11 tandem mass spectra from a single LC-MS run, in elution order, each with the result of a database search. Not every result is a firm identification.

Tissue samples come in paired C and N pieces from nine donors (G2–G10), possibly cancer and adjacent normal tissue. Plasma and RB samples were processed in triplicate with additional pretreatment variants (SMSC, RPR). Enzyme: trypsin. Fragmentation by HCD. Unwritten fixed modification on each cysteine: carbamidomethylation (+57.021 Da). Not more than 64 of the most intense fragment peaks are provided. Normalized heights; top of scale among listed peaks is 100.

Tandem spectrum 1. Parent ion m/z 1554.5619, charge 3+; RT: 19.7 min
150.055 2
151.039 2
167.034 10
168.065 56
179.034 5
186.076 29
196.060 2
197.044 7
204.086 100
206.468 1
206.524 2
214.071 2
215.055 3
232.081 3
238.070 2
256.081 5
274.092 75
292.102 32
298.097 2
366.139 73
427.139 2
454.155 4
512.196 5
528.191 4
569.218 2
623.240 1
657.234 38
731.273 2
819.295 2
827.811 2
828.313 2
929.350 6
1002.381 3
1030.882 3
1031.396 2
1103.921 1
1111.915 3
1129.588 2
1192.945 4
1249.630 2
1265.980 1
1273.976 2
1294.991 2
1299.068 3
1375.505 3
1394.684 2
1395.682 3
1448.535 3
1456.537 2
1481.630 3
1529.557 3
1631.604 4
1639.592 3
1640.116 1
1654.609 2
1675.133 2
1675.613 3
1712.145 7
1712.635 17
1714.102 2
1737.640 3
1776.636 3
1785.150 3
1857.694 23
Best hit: CHEGN[Glycan:HexNAc5Hex6Fuc1NeuAc3]GTFECGACR
Certainty: 0.90
Competing matches: -
Mods: an N-glycan of composition HexNAc5Hex6Fuc1NeuAc3 on N5; Observed mass: 4660.664 Da
Ion assignments:
168.065: HexNAc-2H2O
186.076: HexNAc-H2O
204.086: HexNAc
214.071: b3^2+
274.092: NeuAc-H2O
292.102: NeuAc
298.097: b2
366.139: HexHexNAc
427.139: b3
512.196: HexHexNAcFuc
528.191: Hex2HexNAc
623.240: y5
657.234: HexHexNAcNeuAc
827.811: Y0^2+
828.313: Y0^2+ isotope
929.350: Y1^2+
1002.381: Y1+Fuc^2+
1030.882: Y2^2+
1103.921: Y2+Fuc^2+
1111.915: Y3^2+
1192.945: Y4^2+
1273.976: Y5^2+
1654.609: Y0
1857.694: Y1

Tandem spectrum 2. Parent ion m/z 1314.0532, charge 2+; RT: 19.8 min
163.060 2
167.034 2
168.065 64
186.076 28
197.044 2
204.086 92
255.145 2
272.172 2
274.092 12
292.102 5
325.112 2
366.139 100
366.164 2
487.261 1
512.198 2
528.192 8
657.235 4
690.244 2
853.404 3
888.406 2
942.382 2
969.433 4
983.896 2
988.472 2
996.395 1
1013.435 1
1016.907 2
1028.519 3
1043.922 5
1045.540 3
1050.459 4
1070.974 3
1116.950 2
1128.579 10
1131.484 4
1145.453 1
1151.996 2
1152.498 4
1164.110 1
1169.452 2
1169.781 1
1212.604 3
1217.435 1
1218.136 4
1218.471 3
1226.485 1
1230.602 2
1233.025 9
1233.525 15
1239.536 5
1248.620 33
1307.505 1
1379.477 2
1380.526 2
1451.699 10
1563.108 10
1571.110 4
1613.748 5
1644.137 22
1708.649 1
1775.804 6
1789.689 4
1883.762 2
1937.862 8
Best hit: FLPSNGSAPR, glycosylated (about 1582 Da of glycan, composition uncertain)
Certainty: 0.90
Competing matches: -
Observed mass: 2626.092 Da
Ion assignments:
168.065: HexNAc-2H2O
186.076: HexNAc-H2O
204.086: HexNAc
255.145: y2-17
272.172: y2
366.139: HexHexNAc
487.261: y5
528.192: Hex2HexNAc
853.404: b9-18
888.406: Y4^2+
969.433: Y5^2+
1045.540: Y0
1248.620: Y1
1451.699: Y2
1613.748: Y3
1775.804: Y4
1937.862: Y5

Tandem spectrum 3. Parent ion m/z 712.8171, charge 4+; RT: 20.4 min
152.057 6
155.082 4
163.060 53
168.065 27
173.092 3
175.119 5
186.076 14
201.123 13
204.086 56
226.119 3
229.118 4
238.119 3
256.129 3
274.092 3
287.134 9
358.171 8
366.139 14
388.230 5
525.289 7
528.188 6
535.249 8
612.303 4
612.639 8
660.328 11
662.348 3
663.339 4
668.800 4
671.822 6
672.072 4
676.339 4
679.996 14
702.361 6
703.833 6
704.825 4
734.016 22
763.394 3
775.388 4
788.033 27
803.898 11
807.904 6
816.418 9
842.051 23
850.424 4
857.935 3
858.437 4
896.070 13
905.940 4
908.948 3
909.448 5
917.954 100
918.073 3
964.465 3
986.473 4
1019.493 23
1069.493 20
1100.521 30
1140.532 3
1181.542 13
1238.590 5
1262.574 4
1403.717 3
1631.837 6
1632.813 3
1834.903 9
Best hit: DLGPTLAN[Glycan:HexNAc2Hex5]STHHNVR
Certainty: 0.90
Competing matches: -
Mods: an N-glycan of composition HexNAc2Hex5 on N8; Observed mass: 2847.239 Da
Ion assignments:
155.082: int GP
168.065: HexNAc-2H2O
175.119: y1
186.076: HexNAc-H2O
201.123: a2
204.086: HexNAc
229.118: b2
238.119: int GPT-18
256.129: int GPT
366.139: HexHexNAc
388.230: y3
525.289: y4
528.188: Hex2HexNAc
612.303: Y1^3+
662.348: y5
679.996: Y2^3+
702.361: y13^2+
734.016: Y3^3+
763.394: y6
788.033: Y4^3+
816.418: Y0^2+
842.051: Y5^3+
850.424: y7
917.954: Y1^2+
964.465: y8
1019.493: Y2^2+
1100.521: Y3^2+
1181.542: Y4^2+
1262.574: Y5^2+
1403.717: y13
1631.837: Y0
1834.903: Y1

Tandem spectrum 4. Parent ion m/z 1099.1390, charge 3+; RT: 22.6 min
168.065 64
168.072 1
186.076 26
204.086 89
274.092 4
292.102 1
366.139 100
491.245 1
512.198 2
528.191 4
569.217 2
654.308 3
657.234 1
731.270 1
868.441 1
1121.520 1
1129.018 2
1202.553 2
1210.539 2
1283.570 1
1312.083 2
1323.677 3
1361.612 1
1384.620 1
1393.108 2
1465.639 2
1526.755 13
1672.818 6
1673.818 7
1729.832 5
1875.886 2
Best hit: IVNETLYENTK with an N-glycan of about 1972 Da, composition not settled
Certainty: 0.90
Competing matches: -
Observed mass: 3294.395 Da
Ion assignments:
168.065: HexNAc-2H2O
186.076: HexNAc-H2O
204.086: HexNAc
366.139: HexHexNAc
491.245: y4
512.198: HexHexNAcFuc
528.191: Hex2HexNAc
654.308: y5
868.441: y7
1323.677: Y0
1526.755: Y1
1672.818: Y1+Fuc
1673.818: Y1+Fuc isotope
1729.832: Y2
1875.886: Y2+Fuc

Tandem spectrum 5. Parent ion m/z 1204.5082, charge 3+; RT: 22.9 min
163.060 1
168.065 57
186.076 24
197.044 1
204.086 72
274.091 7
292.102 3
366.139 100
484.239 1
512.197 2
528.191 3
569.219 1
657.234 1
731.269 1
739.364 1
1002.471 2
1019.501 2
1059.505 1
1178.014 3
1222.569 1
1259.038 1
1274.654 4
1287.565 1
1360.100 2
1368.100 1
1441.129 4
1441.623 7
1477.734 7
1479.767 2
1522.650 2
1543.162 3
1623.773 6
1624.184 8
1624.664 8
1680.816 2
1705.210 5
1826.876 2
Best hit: not identified
Observed mass: 3610.503 Da

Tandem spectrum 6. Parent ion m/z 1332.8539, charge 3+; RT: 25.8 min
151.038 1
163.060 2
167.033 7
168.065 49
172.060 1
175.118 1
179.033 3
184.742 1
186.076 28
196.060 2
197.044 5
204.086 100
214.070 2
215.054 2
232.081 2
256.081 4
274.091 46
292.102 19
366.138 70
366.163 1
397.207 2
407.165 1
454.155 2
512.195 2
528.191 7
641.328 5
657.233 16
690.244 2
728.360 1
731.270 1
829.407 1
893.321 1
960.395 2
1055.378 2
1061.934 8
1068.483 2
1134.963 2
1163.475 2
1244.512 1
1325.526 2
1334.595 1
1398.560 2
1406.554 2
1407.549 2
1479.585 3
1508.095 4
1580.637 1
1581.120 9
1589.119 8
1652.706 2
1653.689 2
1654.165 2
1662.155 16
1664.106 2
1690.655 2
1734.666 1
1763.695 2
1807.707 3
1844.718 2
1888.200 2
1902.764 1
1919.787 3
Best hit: NPCTSEQNCTSPFSYK plus an N-glycan near 2077 Da; its composition is open
Certainty: 0.90
Competing matches: -
Observed mass: 3995.540 Da
Ion assignments:
168.065: HexNAc-2H2O
186.076: HexNAc-H2O
204.086: HexNAc
366.138: HexHexNAc
397.207: y3
512.195: HexHexNAcFuc
528.191: Hex2HexNAc
641.328: y5
728.360: y6
829.407: y7
960.395: Y0^2+
1061.934: Y1^2+
1134.963: Y1+Fuc^2+
1163.475: Y2^2+
1244.512: Y3^2+
1325.526: Y4^2+
1406.554: Y5^2+
1690.655: y14-18
1919.787: Y0

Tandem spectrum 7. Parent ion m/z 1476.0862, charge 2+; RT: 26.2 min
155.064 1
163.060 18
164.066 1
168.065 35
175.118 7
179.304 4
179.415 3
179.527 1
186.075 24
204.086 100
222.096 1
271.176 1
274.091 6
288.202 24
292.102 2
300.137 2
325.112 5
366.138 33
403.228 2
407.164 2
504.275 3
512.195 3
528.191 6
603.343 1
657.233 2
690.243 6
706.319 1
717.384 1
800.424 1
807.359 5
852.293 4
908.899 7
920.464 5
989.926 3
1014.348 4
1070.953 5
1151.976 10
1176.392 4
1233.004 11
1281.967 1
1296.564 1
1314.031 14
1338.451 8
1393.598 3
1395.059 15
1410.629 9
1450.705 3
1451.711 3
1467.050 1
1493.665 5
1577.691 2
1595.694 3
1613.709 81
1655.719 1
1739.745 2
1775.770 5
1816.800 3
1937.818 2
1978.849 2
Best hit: MSVCTDNVTDLR carrying about 1541 Da of N-glycan of unsettled composition
Certainty: 0.90
Competing matches: -
Observed mass: 2950.158 Da
Ion assignments:
168.065: HexNAc-2H2O
175.118: y1
186.075: HexNAc-H2O
204.086: HexNAc
271.176: y2-17
288.202: y2
300.137: b3-18
366.138: HexHexNAc
403.228: y3
504.275: y4
528.191: Hex2HexNAc
603.343: y5
717.384: y6
807.359: Y1^2+
908.899: Y2^2+
989.926: Y3^2+
1070.953: Y4^2+
1151.976: Y5^2+
1410.629: Y0
1613.709: Y1
1816.800: Y2
1978.849: Y3

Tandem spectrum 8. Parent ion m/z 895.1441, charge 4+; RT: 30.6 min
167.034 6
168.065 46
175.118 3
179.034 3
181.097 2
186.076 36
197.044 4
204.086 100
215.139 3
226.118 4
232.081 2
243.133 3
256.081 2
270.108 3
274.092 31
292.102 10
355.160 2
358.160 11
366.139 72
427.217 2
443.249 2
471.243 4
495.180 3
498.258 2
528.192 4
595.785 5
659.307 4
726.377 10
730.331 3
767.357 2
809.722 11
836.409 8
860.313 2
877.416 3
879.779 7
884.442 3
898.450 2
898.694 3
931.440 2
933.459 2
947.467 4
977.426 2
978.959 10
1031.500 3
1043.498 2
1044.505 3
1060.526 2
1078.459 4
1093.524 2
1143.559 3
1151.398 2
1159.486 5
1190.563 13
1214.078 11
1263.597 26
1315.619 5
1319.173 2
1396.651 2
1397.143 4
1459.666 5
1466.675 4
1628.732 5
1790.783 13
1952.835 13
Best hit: no confident match
Observed mass: 3576.547 Da

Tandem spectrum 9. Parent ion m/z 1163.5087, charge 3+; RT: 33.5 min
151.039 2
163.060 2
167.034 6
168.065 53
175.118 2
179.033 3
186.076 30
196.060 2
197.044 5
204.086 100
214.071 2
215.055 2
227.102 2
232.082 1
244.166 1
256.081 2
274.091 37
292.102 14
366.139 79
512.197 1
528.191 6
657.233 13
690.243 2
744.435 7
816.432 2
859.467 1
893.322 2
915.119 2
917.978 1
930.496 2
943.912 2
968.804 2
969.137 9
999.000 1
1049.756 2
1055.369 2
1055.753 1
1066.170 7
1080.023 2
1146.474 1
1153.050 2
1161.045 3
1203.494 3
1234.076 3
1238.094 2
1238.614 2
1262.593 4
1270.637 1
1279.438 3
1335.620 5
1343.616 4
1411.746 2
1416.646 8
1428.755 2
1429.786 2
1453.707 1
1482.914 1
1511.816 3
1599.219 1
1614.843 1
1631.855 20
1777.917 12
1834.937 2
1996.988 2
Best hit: LN[Glycan:HexNAc4Hex5Fuc1NeuAc1]ASIADLQSQLR
Certainty: 0.90
Competing matches: -
Mods: an N-glycan of composition HexNAc4Hex5Fuc1NeuAc1 on N2; Observed mass: 3487.504 Da
Ion assignments:
168.065: HexNAc-2H2O
175.118: y1
186.076: HexNAc-H2O
204.086: HexNAc
274.091: NeuAc-H2O
292.102: NeuAc
366.139: HexHexNAc
512.197: HexHexNAcFuc
528.191: Hex2HexNAc
657.233: HexHexNAcNeuAc
744.435: y6
816.432: Y1^2+
859.467: y7
917.978: Y2^2+
930.496: y8
999.000: Y3^2+
1080.023: Y4^2+
1161.045: Y5^2+
1428.755: Y0
1631.855: Y1
1777.917: Y1+Fuc
1834.937: Y2
1996.988: Y3

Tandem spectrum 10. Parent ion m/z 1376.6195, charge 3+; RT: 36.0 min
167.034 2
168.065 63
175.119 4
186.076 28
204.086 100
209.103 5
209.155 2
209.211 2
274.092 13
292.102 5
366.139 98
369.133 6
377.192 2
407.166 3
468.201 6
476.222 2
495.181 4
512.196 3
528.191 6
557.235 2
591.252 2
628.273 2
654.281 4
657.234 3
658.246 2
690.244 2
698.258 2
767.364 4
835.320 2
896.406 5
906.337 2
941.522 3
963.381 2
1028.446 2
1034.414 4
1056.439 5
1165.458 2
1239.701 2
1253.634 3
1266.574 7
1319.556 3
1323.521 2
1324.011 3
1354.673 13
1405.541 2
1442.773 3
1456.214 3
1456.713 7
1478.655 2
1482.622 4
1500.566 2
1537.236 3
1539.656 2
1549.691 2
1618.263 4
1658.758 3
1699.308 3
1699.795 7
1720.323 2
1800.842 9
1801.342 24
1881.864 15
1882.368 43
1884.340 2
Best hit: AHCVWLECPIPDAPVVTNVTVK, glycosylated (about 1623 Da of glycan, composition uncertain)
Certainty: 0.90
Competing matches: -
Observed mass: 4126.837 Da
Ion assignments:
168.065: HexNAc-2H2O
186.076: HexNAc-H2O
204.086: HexNAc
209.103: b2
366.139: HexHexNAc
369.133: b3
468.201: b4
528.191: Hex2HexNAc
654.281: b5
767.364: b6
896.406: b7
1028.446: a8
1056.439: b8
1239.701: y12
1266.574: b10
1354.673: Y1^2+
1456.214: Y2^2+
1456.713: Y2^2+ isotope
1478.655: b12
1537.236: Y3^2+
1549.691: b13
1618.263: Y4^2+

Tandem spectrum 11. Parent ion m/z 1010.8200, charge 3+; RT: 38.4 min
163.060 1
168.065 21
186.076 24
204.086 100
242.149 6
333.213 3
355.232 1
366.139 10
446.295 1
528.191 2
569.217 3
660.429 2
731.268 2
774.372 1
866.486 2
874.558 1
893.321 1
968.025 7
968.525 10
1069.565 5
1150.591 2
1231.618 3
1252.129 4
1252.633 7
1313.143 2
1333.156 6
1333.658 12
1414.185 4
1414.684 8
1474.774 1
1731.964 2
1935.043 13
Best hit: LQLSNGN[Glycan:HexNAc4Hex3]MTLTLLSVK
Certainty: 0.90
Competing matches: -
Mods: an N-glycan of composition HexNAc4Hex3 on N7; Observed mass: 3029.438 Da
Ion assignments:
168.065: HexNAc-2H2O
186.076: HexNAc-H2O
204.086: HexNAc
242.149: b2
333.213: y3
355.232: b3
366.139: HexHexNAc
446.295: y4
528.191: Hex2HexNAc
660.429: y6
866.486: Y0^2+
874.558: y8
968.025: Y1^2+
968.525: Y1^2+ isotope
1069.565: Y2^2+
1150.591: Y3^2+
1231.618: Y4^2+
1731.964: Y0
1935.043: Y1